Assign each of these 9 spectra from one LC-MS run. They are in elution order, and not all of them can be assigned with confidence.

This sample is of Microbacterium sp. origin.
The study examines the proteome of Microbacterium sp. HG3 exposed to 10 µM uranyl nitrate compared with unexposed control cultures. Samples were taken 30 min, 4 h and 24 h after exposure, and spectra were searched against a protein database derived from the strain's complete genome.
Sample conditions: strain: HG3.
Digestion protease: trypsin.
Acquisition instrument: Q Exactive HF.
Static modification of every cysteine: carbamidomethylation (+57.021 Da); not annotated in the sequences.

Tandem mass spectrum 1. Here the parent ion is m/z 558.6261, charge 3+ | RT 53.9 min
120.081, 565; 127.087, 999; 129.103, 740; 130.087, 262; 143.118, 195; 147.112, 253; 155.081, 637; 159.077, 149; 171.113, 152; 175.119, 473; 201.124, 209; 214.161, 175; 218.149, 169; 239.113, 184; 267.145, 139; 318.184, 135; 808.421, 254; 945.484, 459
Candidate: GPSAVAFVHGDFVATAK
Reliability: 0.90
Assignments:
147.112 y1
218.149 y2
808.421 y8
945.484 y9
155.081 b2
129.103 y1-H2O
130.087 y1-NH3
201.124 y2-NH3
127.087 a2
143.118 AV-CO internal
159.077 SA internal
171.113 AV internal
318.184 VAF internal
120.081 Imm-F

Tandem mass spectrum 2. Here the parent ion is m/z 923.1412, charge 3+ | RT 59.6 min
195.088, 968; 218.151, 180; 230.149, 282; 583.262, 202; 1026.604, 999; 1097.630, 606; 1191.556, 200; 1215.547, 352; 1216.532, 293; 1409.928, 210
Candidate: GHGAM[+15.9949]IAAEFVDPETKAPNAALTAAVAK
Reliability: 0.90
Assignments:
218.151 y2
230.149 y5^2+
1026.604 y11
1097.630 y12
195.088 b2
583.262 b6
1215.547 b12

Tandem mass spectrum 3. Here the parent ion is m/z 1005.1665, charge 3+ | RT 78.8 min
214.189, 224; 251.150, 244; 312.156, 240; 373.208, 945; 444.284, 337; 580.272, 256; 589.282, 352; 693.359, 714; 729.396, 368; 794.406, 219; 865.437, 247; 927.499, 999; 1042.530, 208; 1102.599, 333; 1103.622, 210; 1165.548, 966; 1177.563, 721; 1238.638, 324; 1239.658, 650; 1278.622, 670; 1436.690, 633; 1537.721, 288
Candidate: HIDDVITAGADGIVVTGTTGETSTLTDPEK
Reliability: 0.90
Assignments:
373.208 y3
589.282 y5
1177.563 y11
1436.690 y14
1537.721 y15
251.150 b2
580.272 b5
693.359 b6
794.406 b7
865.437 b8
1165.548 b12
1278.622 b13

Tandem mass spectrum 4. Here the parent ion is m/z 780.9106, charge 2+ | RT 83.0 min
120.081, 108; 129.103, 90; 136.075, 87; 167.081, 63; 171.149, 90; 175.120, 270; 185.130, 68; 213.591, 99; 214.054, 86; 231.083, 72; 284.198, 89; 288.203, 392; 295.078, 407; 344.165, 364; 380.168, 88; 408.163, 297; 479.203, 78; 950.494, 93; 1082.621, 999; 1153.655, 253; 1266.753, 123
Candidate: M[+15.9949]M[+15.9949]IAPAVELGVEIR
Reliability: 0.90
Assignments:
175.120 y1
288.203 y2
1082.621 y10
1153.655 y11
1266.753 y12
295.078 b2
408.163 b3
479.203 b4
344.165 b3-CH4SO
380.168 a3
185.130 IA internal

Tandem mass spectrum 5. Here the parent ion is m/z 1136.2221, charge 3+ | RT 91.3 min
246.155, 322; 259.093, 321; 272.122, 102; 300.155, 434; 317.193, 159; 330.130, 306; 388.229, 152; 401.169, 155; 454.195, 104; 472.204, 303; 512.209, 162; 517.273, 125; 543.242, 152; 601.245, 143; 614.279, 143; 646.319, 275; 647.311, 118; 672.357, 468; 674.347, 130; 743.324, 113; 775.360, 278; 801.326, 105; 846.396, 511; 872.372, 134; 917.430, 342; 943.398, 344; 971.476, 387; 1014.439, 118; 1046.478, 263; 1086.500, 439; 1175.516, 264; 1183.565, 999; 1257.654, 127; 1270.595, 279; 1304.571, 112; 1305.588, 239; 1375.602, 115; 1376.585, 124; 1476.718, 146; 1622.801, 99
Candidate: DLAFNLGGHVNHSIFWTNLSPNGGGEPEGELK
Reliability: 0.60
Assignments:
672.357 y6
1086.500 y11
1183.565 y12
1270.595 y13
300.155 b3
674.347 b6
1622.801 b15
512.209 PNGGGE internal

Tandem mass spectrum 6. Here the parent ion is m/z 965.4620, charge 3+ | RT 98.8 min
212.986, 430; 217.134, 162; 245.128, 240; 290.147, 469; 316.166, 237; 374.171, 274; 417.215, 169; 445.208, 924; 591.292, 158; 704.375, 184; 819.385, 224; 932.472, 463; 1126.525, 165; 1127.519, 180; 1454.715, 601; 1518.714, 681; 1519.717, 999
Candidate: APFEPMPAGVEHIPATIEALEAAM[+15.9949]DDR
Reliability: 0.60
Assignments:
290.147 y2
1518.714 y14
316.166 b3
445.208 b4
1126.525 b11
1454.715 y14-CH4SO
417.215 a4
374.171 PFE internal
591.292 PAGVEH internal
1127.519 b11 isotope
1519.717 y14 isotope

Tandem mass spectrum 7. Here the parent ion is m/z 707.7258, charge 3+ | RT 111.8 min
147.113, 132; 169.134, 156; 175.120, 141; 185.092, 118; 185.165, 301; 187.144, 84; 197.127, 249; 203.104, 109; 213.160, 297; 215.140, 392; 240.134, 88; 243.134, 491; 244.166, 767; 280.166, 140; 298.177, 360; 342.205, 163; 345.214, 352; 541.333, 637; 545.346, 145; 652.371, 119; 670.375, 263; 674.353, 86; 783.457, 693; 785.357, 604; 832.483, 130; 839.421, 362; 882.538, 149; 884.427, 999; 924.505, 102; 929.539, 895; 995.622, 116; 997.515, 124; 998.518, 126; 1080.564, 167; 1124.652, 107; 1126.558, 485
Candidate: KGDNAPMAVIELVLEPVTPK
Reliability: 0.99
Assignments:
147.113 y1
244.166 y2
345.214 y3
541.333 y5
670.375 y6
783.457 y7
882.538 y8
995.622 y9
1124.652 y10
785.357 b8
884.427 b9
997.515 b10
1126.558 b11
652.371 y6-H2O
169.134 PV-CO internal
185.165 VI-CO internal
197.127 PV internal
213.160 VI internal
215.140 IE-CO internal
243.134 IE internal
280.166 PVT-H2O internal
298.177 PVT internal
342.205 VIE internal
998.518 b10 isotope

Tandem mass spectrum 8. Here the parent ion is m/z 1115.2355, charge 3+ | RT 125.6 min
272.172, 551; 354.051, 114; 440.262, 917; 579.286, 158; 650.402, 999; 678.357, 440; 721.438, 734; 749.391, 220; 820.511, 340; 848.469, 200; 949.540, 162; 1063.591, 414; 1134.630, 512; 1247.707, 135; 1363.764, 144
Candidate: AGHDVVVAVSAMGDTTDELLDLANEVAPIPAPR
Reliability: 0.90
Assignments:
272.172 y2
440.262 y4
650.402 y6
721.438 y7
820.511 y8
949.540 y9
1063.591 y10
1134.630 y11
1247.707 y12
579.286 b6
678.357 b7
749.391 b8
848.469 b9

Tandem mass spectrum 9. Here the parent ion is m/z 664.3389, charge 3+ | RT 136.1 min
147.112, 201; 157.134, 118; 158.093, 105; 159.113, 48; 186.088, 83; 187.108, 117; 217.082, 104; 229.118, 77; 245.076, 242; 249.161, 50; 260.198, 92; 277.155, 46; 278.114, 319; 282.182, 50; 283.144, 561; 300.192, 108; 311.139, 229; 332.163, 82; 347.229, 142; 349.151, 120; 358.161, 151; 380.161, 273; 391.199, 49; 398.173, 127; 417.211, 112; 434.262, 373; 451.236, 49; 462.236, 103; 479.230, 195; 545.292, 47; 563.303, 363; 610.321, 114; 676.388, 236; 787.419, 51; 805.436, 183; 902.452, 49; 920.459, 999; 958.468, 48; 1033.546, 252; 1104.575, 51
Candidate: FYSVIYNAIDEIESSLK
Reliability: 0.99
Assignments:
147.112 y1
260.198 y2
347.229 y3
434.262 y4
563.303 y5
676.388 y6
805.436 y7
920.459 y8
1033.546 y9
1104.575 y10
311.139 b2
398.173 b3
610.321 b5
958.468 b8
545.292 y5-H2O
787.419 y7-H2O
902.452 y8-H2O
380.161 b3-H2O
479.230 b4-H2O
283.144 a2
158.093 NA-CO internal
159.113 SV-CO internal
186.088 NA internal
187.108 SV internal
217.082 ES internal
229.118 ID internal
245.076 DE internal
249.161 IY-CO internal
277.155 IY internal
278.114 YN internal
282.182 SVI-H2O internal
300.192 SVI internal
349.151 YNA internal
358.161 IDE internal
391.199 IYN internal
462.236 IYNA internal